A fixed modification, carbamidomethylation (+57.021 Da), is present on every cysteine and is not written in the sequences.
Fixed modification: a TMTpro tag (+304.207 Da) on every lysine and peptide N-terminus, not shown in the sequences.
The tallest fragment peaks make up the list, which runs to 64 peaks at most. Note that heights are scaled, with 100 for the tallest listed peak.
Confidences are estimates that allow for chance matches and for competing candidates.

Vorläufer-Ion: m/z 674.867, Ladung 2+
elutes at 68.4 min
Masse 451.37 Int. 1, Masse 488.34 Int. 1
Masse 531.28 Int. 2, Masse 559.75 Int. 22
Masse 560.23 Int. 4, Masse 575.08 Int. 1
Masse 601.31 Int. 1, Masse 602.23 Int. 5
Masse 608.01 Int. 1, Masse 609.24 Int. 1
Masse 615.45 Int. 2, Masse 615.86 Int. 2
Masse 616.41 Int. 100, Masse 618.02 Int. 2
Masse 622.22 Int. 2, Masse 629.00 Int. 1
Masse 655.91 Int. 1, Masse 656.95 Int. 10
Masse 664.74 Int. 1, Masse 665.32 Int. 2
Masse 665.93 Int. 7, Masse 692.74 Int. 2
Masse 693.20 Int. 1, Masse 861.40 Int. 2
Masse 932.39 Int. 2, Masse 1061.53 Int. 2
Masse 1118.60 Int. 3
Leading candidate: EQAEVAEGIV (fairly high)
Mods: only the fixed ones | Molecular formula: C52[13C]7H98N12[15N]2O21 | Share of listed intensity explained: 62% | Bonds covered: 2 of 9 | Organism: Streptomyces formicae | Neutral mass: 1347.719 Da
Annotation: 616.41 b3-NH3; 665.93 precursor-H2O++; 861.40 b5; 1118.60 b8

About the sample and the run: The material is from Streptomyces formicae. Biomass from SFM agar (5 days, cellophane) lysed in SDS, chloroform/methanol precipitation, trypsin digestion in SDC, TMT16plex labelling, pooled, high-pH reversed-phase fractionation, LC-MS/MS on Orbitrap Eclipse. Sample details: material: whole-cell biomass; medium: SFM agar; time: 5 days growth. enzyme=trypsin. Spectra were acquired by CID fragmentation; the instrument was Orbitrap Eclipse. The fragment scans are low resolution (about ±0.5 m/z).